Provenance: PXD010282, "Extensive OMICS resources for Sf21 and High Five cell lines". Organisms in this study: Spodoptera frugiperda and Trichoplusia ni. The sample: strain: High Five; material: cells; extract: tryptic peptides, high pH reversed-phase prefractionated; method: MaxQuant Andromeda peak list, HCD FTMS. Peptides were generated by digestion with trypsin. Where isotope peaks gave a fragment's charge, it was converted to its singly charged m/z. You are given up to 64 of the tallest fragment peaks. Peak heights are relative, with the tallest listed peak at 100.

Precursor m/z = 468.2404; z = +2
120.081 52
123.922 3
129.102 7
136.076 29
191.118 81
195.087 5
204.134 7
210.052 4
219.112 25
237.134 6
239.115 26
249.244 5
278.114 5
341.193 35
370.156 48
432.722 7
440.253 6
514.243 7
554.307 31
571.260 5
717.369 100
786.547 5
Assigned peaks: y6 (717.37), a2 (191.12), Imm-F (120.08), y3 (341.19), y5 (554.31), Imm-Y (136.08), b2 (219.11), y1-H2O (129.10), y2 (204.13), y7++ (432.72), int YNVH (514.24), int VH (237.13), int HG (195.09), int YN (278.11)
Candidate: AFYNVHGK
Reliability: 0.99
Mods: none; Error: +0.2 ppm; Explained intensity: 80%; Bond coverage: 5 of 7; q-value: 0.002; Measured neutral mass: 934.466 Da; Stretches of unproven order: N4-V5, G7-K8